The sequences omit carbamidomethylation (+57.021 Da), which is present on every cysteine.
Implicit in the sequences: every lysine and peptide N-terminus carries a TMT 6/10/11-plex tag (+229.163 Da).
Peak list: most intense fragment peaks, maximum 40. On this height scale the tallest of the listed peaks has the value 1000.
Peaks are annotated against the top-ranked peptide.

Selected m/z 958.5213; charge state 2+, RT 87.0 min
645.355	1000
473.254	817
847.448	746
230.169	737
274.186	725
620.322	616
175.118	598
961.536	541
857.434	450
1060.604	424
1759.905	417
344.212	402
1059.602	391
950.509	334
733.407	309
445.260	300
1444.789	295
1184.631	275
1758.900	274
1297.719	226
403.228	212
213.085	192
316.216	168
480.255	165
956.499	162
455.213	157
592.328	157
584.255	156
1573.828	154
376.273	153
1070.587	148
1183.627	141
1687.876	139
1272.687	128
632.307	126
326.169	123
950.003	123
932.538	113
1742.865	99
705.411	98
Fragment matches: 175.118 -> y1 | 274.186 -> y2 | 403.228 -> y3 | 645.355 -> y5 | 857.434 -> y7 | 956.499 -> y8 | 1183.627 -> y10 | 344.212 -> b1 | 473.254 -> b2 | 620.322 -> b3 | 733.407 -> b4 | 847.448 -> b5 | 1059.602 -> b7 | 316.216 -> a1 | 445.260 -> a2 | 705.411 -> a4 | 950.003 -> precursor-NH3++ | 213.085 -> internal-PD | 326.169 -> internal-PDI | 455.213 -> internal-PDIE | 584.255 -> internal-PDIEE | 230.169 -> cleaved tag | 1060.604 -> b7 iso1
Hits: {"NEFLNLVPDIEEVR": "99%"}
PTMs: only the fixed ones; Calculated monoisotopic mass: 1915.0254 Da; Precursor mass error: +1.4 ppm; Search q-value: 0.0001; Protein's organism: Mus musculus; Order taken from the database: P8-D9, I10-E11

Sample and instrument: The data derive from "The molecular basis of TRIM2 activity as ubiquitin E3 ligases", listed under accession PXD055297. Species in the dataset: Homo sapiens and Mus musculus. Sample conditions: method: TMT isobaric labelling, high pH reversed-phase fractionation, nanoLC-MS/MS DDA; fraction: fraction 11. The peptides come from proteins digested with trypsin. Tandem mass spectra were obtained by HCD.